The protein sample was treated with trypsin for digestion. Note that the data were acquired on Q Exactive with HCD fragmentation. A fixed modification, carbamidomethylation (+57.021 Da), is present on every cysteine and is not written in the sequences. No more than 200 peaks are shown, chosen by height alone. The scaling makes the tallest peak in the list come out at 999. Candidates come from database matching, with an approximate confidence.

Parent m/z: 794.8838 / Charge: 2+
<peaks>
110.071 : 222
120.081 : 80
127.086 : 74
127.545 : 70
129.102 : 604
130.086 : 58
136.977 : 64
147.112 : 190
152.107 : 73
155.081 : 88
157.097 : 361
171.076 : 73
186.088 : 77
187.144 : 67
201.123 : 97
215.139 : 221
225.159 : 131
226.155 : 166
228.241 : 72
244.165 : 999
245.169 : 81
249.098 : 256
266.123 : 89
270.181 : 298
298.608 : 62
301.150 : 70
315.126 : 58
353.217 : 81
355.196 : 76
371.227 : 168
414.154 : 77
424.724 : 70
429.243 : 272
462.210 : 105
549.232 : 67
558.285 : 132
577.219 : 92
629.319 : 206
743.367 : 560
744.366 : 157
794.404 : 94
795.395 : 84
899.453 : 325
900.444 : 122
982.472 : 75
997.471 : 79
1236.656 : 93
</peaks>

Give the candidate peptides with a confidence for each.
GVLTGDM(ox)GVNAEGQPK
Estimated probability: 0.99

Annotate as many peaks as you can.
147.11 is y1, 244.17 is y2, 429.24 is y4, 558.29 is y5, 629.32 is y6, 743.37 is y7, 899.45 is y9, 157.10 is b2, 270.18 is b3, 371.23 is b4, 130.09 is y1-NH3, 226.16 is y2-H2O, 355.20 is y3-NH3, 353.22 is b4-H2O, 129.10 is a2, 186.09 is internal-NA, 187.14 is internal-LT-CO, 215.14 is internal-LT, 315.13 is internal-NAE, 245.17 is y2 isotope, 744.37 is y7 isotope

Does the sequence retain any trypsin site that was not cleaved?
None were missed.

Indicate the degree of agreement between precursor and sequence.
The deviation from the calculated m/z of 794.8854 is -2.0 ppm.

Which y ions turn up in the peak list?
y1, y2, y4, y5, y6, y7 and y9.